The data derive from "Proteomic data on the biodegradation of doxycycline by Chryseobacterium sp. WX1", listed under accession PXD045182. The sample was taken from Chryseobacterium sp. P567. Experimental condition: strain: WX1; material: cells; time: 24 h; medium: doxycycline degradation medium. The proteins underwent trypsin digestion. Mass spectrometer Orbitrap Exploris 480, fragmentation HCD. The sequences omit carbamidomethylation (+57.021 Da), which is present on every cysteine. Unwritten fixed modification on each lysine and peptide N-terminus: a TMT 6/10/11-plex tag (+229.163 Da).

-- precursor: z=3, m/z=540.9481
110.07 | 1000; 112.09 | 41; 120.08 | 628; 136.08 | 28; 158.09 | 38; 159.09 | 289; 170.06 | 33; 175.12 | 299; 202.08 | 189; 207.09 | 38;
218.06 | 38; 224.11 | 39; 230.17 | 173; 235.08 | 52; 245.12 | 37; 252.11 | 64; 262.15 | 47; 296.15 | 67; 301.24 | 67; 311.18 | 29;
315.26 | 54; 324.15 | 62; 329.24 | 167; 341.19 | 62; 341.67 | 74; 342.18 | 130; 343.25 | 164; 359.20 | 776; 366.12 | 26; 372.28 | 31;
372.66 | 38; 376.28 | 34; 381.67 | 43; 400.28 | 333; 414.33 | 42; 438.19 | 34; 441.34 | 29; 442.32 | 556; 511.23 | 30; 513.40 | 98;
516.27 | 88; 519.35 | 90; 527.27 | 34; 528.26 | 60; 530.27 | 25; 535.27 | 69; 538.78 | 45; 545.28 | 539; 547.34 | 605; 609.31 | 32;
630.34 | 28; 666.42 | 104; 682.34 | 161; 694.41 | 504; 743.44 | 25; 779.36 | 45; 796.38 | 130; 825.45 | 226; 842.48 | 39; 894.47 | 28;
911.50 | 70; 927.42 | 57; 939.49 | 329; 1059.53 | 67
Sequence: VAFFMNHWPSR
Reliability: 99%
Modified residues: only the fixed ones; Elemental formula: C74[13C]4H110N19[15N]O16S; Share of listed intensity explained: 81%; Backbone bonds with an ion: 10 of 10; Stretches of unproven order: none
Fragment ions:
110.07 | 1000 = immonium H; 112.09 | 41 = immonium R-NH3; 120.08 | 628 = immonium F; 136.08 | 28 = unknown; 158.09 | 38 = y1-NH3+; 159.09 | 289 = immonium W; 170.06 | 33 = unknown; 175.12 | 299 = y1+; 202.08 | 189 = unknown; 207.09 | 38 = unknown;
218.06 | 38 = unknown; 224.11 | 39 = int(NH-CO); 230.17 | 173 = cleaved tag; 235.08 | 52 = unknown; 245.12 | 37 = y2-NH3+; 252.11 | 64 = int(NH); 262.15 | 47 = y2+; 296.15 | 67 = int(HW-CO); 301.24 | 67 = a1+; 311.18 | 29 = unknown;
315.26 | 54 = unknown; 324.15 | 62 = int(HW); 329.24 | 167 = b1+; 341.19 | 62 = y3-H2O+; 341.67 | 74 = y5++; 342.18 | 130 = y3-NH3+; 343.25 | 164 = unknown; 359.20 | 776 = y3+; 366.12 | 26 = unknown; 372.28 | 31 = a2+;
372.66 | 38 = unknown; 376.28 | 34 = unknown; 381.67 | 43 = unknown; 400.28 | 333 = b2+; 414.33 | 42 = unknown; 438.19 | 34 = int(NHW); 441.34 | 29 = unknown; 442.32 | 556 = unknown; 511.23 | 30 = unknown; 513.40 | 98 = unknown;
516.27 | 88 = unknown; 519.35 | 90 = a3+; 527.27 | 34 = y4-H2O+; 528.26 | 60 = y4-NH3+; 530.27 | 25 = b7-NH3++; 535.27 | 69 = precursor-NH3+++; 538.78 | 45 = b7++; 545.28 | 539 = y4+; 547.34 | 605 = b3+; 609.31 | 32 = unknown;
630.34 | 28 = unknown; 666.42 | 104 = a4+; 682.34 | 161 = y5+; 694.41 | 504 = b4+; 743.44 | 25 = unknown; 779.36 | 45 = y6-NH3+; 796.38 | 130 = y6+; 825.45 | 226 = b5+; 842.48 | 39 = unknown; 894.47 | 28 = unknown;
911.50 | 70 = a6+; 927.42 | 57 = y7+; 939.49 | 329 = b6+; 1059.53 | 67 = b7-NH3+